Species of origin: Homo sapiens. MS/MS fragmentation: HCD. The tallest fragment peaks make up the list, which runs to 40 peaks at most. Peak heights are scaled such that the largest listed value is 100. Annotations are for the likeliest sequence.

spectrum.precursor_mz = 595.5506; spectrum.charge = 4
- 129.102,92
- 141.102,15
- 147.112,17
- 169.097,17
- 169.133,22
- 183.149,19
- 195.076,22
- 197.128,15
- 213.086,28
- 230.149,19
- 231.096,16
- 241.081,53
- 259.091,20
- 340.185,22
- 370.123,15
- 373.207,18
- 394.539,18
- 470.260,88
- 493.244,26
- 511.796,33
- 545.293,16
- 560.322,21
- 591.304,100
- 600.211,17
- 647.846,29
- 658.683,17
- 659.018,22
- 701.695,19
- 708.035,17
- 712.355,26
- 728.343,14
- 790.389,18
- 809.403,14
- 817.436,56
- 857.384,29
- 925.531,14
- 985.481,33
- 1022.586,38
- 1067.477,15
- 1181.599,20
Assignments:
147.112 → y1 +K
373.207 → y3 +PE
470.260 → y4 +P
728.343 → y6 +EE
857.384 → y7 +E
985.481 → y8 +K
493.244 → y8^2
1181.599 → y10 +PV
591.304 → y10^2
394.539 → y10^3
647.846 → y11^2 +L
817.436 → y14^2 +PIE
545.293 → y14^3
259.091 → b2 +EE
129.102 → y1-H2O
241.081 → b2-H2O
370.123 → b3-H2O
600.211 → b5-H2O
1067.477 → b9-H2O
231.096 → a2
169.133 → int. PV-CO
197.128 → int. PV
230.149 → int. TK
340.185 → int. PIE
Best candidate: EEEETKPIELPVKEEEPPEK
Reliability: secure
Mods: none; Chemical formula: C104H167N23O40; Monoisotopic mass: 2378.1741 Da; Precursor error: -0.3 ppm; Matched intensity: 69%; Protein: SAP domain-containing ribonucleoprotein (SARNP, P82979); Measured neutral mass: 2378.173 Da